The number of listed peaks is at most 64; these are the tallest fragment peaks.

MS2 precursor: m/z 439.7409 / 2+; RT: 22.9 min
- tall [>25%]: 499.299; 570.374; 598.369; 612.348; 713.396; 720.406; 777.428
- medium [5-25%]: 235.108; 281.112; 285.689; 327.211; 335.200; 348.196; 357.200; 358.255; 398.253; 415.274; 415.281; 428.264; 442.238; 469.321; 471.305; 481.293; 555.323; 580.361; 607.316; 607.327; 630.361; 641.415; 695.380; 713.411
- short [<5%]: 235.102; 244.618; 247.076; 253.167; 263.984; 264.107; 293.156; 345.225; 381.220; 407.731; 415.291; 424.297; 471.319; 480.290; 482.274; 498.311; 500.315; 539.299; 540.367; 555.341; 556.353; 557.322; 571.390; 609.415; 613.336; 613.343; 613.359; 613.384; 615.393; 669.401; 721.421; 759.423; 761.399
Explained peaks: y2 (281.112), y5 (607.316), y6 (720.406), y7 (777.428), b4 (428.264), b5 (499.299), b6 (598.369), b7 (713.396), b7^2 (357.200), y7-H2O (759.423), b5-H2O (481.293), b5-NH3 (482.274), b6-H2O (580.361), b7-H2O (695.380), b7-H2O^2 (348.196), a5 (471.305), a6 (570.374), int. GIRA (398.253)
Match: TGIRAVDF
How sure: 0.99
Modifications: none
Chemical formula: C39H63N11O12
Calculated mass: 877.4658 Da
Source protein: SEC24 homolog C, COPII coat complex component (Sec24c, G3X972)
Position in protein: 761-768
Measured neutral mass: 877.467 Da
Order taken from the database: none

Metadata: The biological material was derived from Mus musculus. The study builds a DIA-MS peptidomics workflow for mouse plasma, using organ-derived peptides to make empirical spectral libraries. Peptide extracts from plasma and eleven organs were acquired by DDA and DIA, used to build libraries, and then applied to plasma DIA data. Experimental condition: material: plasma; extract: endogenous peptide extract. Protease treatment was omitted before the peptides were measured. MS instrument: timsTOF HT.